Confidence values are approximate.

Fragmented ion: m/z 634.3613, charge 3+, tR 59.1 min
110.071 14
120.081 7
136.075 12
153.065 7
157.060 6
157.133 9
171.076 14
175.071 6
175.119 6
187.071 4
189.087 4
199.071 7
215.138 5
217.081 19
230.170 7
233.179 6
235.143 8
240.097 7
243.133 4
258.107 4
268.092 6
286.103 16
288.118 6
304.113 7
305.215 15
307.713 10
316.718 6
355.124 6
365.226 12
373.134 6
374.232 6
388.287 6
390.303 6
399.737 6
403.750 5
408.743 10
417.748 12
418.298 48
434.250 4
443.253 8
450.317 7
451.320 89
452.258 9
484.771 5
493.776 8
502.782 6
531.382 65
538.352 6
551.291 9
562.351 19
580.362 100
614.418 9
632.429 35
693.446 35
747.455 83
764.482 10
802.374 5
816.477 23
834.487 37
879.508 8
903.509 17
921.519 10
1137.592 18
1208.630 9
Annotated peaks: int SS-H2O at 157.060, int ST-H2O at 171.076, int SS at 175.071, int DA at 187.071, int ST at 189.087, int TD-H2O at 199.071, int LT at 215.138, int TD at 217.081, int LE at 243.133, int TDS-H2O at 286.103, int TDA at 288.118, int TDS at 304.113, cleaved tag at 305.215, y4-NH3(2+) at 374.232, a1 at 390.303, b1 at 418.298, y1 at 451.320, b2 at 531.382, y2-H2O at 562.351, y2 at 580.362, b3-H2O at 614.418, b3 at 632.429, y3 at 693.446, b4 at 747.455, y4 at 764.482, b5-H2O at 816.477, b5 at 834.487, y5 at 879.508, b6-H2O at 903.509, b6 at 921.519, b8 at 1137.592, b9 at 1208.630
Hits: {"(+304.21)-LLTDSSTDALEK(+304.21)": "99%"}
PTMs: a TMTpro tag on the N-terminus and a TMTpro tag on K12
Chemical formula: C70[13C]14H143N15[15N]4O29
Monoisotopic mass: 1900.0650 Da
Precursor error: -1.5 ppm
Bond coverage: 11 of 11
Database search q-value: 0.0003
From protein: Probable helicase senataxin (SETX, Q7Z333)
Position in protein: 746-757
Organism: Homo sapiens
Observed mass: 1900.062 Da

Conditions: The sample was sourced from Homo sapiens. Protein digestion was performed with trypsin. Dissociation method: HCD.